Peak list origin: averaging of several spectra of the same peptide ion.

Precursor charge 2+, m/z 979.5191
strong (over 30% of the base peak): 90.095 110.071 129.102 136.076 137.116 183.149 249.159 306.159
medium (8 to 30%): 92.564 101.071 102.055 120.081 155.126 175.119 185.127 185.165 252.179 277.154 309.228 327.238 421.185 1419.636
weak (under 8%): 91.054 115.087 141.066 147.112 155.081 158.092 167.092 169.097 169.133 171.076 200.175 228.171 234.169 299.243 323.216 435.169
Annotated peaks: 175.119 is y1; 306.159 is y2; 421.185 is y3; 1419.636 is y14; 228.171 is b2; 327.238 is b3; 158.092 is y1-NH3; 309.228 is b3-H2O; 200.175 is a2; 299.243 is a3; 101.071 is immonium Q
Possible identities:
1. KVVIVGCGAQGLNQGLN[Deamidated]MR, good
Elemental formula: C82H144N26O25S2; Calculated mass: 1957.0237 Da; Bonds covered: 6 of 18; Residues the ladder does not order: K1-V2, I4-V5, G6-L16

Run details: Sampled organism(s): Escherichia coli. Precursors were fragmented using HCD.